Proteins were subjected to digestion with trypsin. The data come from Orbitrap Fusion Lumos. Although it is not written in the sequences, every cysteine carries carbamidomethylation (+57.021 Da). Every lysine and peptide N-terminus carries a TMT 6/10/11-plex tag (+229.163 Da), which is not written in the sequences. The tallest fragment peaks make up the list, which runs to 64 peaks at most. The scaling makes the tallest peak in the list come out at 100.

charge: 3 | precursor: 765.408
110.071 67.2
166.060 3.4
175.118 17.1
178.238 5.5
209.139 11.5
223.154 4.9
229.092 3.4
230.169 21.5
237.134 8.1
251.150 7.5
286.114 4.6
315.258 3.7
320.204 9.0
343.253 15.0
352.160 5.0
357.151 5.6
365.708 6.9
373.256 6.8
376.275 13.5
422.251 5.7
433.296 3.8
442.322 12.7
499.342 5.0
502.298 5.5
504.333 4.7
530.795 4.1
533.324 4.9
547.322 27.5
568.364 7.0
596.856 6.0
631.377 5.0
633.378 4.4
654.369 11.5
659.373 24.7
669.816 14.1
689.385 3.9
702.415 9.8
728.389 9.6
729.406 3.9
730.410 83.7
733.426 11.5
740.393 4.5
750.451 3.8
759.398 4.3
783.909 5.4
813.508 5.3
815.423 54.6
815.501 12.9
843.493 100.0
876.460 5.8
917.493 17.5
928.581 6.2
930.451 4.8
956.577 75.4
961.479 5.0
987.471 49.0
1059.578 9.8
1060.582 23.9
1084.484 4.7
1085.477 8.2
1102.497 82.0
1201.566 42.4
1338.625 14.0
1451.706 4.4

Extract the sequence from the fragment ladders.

The precursor ion at m/z 765.408 carries charge 3+, so its neutral mass is 2293.202 Da.

y series, reading in from the C-terminus, initial value water plus a proton (19.018):
y1 175.118: +156.100 = R
y3 373.256: +198.138 = perhaps V + V
y4 502.298: +129.042 = E
y6 728.389: +226.091 = possibly E + P (order not shown)
y7 815.423: +87.034 = S
y8 930.451: +115.028 = D
y9 987.471: +57.020 = G
y10 1102.497: +115.026 = perhaps D
y11 1201.566: +99.069 = V
y12 1338.625: +137.059 = H
y13 1451.706: +113.081 = L/I
From the final y ion to the whole peptide (MH+): 842.50 = a stretch of undetermined residues

b ions, from the N-terminus, starting at a proton (1.007):
b1 343.253: +342.246 = L/I with the terminal +229.16
b2 442.322: +99.069 = V
b3 499.342: +57.020 = G
b4 659.373: +160.031 = C(+57.02)
b5 730.410: +71.037 = A
b6 843.493: +113.083 = L/I
b7 956.577: +113.084 = L/I

Sequence with mass gaps: LVGCALLHV<115.026>GDS<226.091>E<198.138>R. I and L are not distinguished.

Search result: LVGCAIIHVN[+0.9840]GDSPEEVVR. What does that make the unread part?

115.026 Da is N[+0.9840], whose residues add up to 115.027.
226.091 Da is PE, whose residues add up to 226.095.
198.138 Da is VV, whose residues add up to 198.137.
Total: 2293.194 Da calculated, 2293.202 Da from the precursor.

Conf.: 99%
Interpreted peaks: 110.071 [immonium H], 175.118 [y1], 209.139 [int(HV-CO)], 223.154 [int(IH-CO)], 230.169 [intact tag], 237.134 [int(HV)], 251.150 [int(IH)], 315.258 [a1], 343.253 [b1], 352.160 [int(HVN[+0.9840])], 373.256 [y3], 442.322 [b2], 499.342 [b3], 502.298 [y4], 547.322 [b8++], 596.856 [b9++], 631.377 [a4], 654.369 [b10++], 659.373 [b4], 669.816 [y12++], 702.415 [a5], 728.389 [y6], 730.410 [b5], 740.393 [b12++], 759.398 [parent-H2O+++], 783.909 [b13++], 815.423 [y7], 815.501 [a6], 843.493 [b6], 928.581 [a7], 930.451 [y8], 956.577 [b7], 961.479 [b16++], 987.471 [y9], 1084.484 [y10-H2O], 1085.477 [y10-NH3], 1102.497 [y10], 1201.566 [y11], 1338.625 [y12], 1451.706 [y13]